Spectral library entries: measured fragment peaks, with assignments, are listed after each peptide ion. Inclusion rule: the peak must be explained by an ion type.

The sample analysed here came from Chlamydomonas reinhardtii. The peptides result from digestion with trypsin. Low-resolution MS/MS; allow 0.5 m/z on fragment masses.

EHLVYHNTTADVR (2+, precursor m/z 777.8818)
249.16	4 b2-H2O
274.23	18 y2
380.25	8 b3
479.30	5 b4
713.62	11 y12++
751.38	6 a6
769.08	100 precursor-H2O++
896.42	5 y8-NH3
913.47	15 y8
914.43	6 y8 iso1
1076.60	24 y9
1175.73	11 y10
1176.76	6 y10 iso1
1263.69	11 b11-H2O
1281.71	18 b11
1282.71	9 b11 iso1
1288.84	6 y11
How sure: near certain, 99%

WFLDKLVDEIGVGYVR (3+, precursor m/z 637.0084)
306.20	6 a2
334.15	7 b2
437.28	17 y3
494.29	63 y4
495.25	15 y4 iso1
504.29	5 y9++
573.96	23 b9++
593.42	21 y5
594.41	6 y5 iso1
621.61	11 b10-H2O++
650.39	100 y6
651.41	29 y6 iso1
658.99	17 b11++
699.80	8 b12-H2O++ or b12-NH3++
708.59	21 b12++
732.01	6 y13++
737.07	9 b13++
763.44	8 y7
788.67	59 y14++
862.28	10 y15++
902.55	5 b7
1146.67	14 b9
1147.67	8 b9 iso1
How sure: near certain, 99%